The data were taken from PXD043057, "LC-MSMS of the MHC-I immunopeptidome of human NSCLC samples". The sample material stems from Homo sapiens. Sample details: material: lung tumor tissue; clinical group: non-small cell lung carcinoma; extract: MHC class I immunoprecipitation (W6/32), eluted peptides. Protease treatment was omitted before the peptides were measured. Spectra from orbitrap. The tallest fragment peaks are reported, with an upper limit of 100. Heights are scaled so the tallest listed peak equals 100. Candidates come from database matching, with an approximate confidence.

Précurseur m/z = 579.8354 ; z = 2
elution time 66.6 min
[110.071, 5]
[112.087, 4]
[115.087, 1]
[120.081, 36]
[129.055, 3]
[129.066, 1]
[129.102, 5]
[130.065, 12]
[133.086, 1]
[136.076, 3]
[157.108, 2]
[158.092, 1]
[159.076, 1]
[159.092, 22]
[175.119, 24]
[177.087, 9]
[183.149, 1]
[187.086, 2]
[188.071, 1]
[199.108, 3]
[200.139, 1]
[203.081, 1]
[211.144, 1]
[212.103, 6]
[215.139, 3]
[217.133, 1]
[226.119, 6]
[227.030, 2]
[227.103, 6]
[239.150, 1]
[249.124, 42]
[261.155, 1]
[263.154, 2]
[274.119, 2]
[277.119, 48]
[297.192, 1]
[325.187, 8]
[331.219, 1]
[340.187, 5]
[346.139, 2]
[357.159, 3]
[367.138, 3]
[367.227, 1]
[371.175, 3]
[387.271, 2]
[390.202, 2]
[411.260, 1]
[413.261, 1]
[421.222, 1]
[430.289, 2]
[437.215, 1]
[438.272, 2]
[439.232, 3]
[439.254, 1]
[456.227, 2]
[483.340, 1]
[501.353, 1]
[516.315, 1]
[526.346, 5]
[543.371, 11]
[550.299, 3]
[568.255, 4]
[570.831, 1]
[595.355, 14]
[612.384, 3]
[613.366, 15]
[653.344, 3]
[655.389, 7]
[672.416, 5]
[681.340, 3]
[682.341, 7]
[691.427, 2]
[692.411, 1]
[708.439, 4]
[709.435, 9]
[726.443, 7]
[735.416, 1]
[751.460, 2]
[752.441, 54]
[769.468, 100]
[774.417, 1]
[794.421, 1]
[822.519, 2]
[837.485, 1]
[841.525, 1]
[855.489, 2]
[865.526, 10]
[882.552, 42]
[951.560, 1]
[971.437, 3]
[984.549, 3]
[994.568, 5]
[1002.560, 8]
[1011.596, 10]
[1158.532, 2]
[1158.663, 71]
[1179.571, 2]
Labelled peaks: 175.119 = y1 +R | 331.219 = y2 +R | 430.289 = y3 +V | 543.371 = y4 +L | 672.416 = y5 +E | 769.468 = y6 +P | 882.552 = y7 +L | 1011.596 = y8 +E | 277.119 = b2 +FE | 390.202 = b3 +L | 984.549 = b8 | 157.108 = y1-H2O | 158.092 = y1-NH3 | 413.261 = y3-NH3 | 526.346 = y4-NH3 | 655.389 = y5-NH3 | 751.460 = y6-H2O | 752.441 = y6-NH3 | 865.526 = y7-NH3 | 994.568 = y8-NH3 | 249.124 = a2 | 570.831 = precursor-H2O^2+ | 1158.663 = precursor | 183.149 = LP-CO internal | 199.108 = PE-CO internal | 211.144 = LP internal | 227.103 = PE internal | 340.187 = ELP internal | 439.254 = PELV internal | 595.355 = PELVR internal | 112.087 = immonium R-NH3 | 120.081 = immonium F
Peptide matches:
1. FELPELVRR (confidence 0.99)
Formula: C53H87N15O14
Mass error: +0.5 ppm
Explained intensity: 71%
Bond coverage: 8 of 8
From protein: BTB/POZ domain-containing protein KCTD12 (KCTD12, Q96CX2)
Residues: 120-128
Measured neutral mass: 1157.656 Da
Residues whose order the peaks leave open: none